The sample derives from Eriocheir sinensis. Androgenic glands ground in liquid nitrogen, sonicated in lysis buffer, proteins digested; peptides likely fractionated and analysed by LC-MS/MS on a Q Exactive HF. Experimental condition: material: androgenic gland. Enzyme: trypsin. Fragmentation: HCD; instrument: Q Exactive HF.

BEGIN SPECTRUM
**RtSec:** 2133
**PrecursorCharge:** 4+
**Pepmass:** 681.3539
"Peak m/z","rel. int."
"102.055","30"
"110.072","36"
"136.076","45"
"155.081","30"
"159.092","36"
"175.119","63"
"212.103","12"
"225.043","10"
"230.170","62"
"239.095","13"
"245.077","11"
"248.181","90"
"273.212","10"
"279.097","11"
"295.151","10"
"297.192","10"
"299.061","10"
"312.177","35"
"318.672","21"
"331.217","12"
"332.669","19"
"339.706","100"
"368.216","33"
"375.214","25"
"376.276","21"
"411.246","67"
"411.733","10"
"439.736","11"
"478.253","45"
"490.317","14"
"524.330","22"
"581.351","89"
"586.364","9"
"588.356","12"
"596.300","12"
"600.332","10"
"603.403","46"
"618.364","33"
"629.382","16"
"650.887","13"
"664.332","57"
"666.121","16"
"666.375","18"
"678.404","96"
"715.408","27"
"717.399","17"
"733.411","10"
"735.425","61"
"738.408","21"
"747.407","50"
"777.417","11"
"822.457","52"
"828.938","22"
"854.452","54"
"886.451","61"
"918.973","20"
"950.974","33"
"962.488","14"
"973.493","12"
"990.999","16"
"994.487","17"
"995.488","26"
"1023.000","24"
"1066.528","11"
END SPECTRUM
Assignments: [(175.119, "y1 +R"), (312.177, "y2 +H"), (411.246, "y3 +V"), (524.330, "y4 +I"), (581.351, "y5 +G"), (678.404, "y6 +P"), (339.706, "y6++"), (735.425, "y7 +G"), (368.216, "y7++"), (822.457, "y8 +S"), (411.733, "y8++"), (1066.528, "y10 +DE"), (973.493, "y15++"), (331.217, "b1 +(+229.16)-T"), (478.253, "b2 +M(+15.99)"), (664.332, "b3 +W"), (777.417, "b4 +I"), (618.364, "b6++ +TK(+229.16)"), (747.407, "b8++ +EE"), (828.938, "b9++ +Y"), (886.451, "b10++ +D"), (950.974, "b11++ +E"), (994.487, "b12++ +S"), (1023.000, "b13++ +G"), (295.151, "y2-NH3"), (600.332, "b3-CH4SO"), (738.408, "b8-H2O++"), (155.081, "internal GP"), (212.103, "internal GPG"), (245.077, "internal DE"), (279.097, "internal YD"), (588.356, "internal TK(+229.16)E"), (717.399, "internal TK(+229.16)EE"), (102.055, "imm E"), (110.072, "imm H"), (136.076, "imm Y"), (159.092, "imm W"), (230.170, "cleaved tag")]
Peptide matches: {"(+229.16)-TM(+15.99)WITK(+229.16)EEYDESGPGIVHR": "99%"}
Formula: C115[13C]8H190N28[15N]2O37S
Precursor error: +1.0 ppm
Peptide ends: one end was not made by the enzyme
Order not shown by the fragments: T5-K6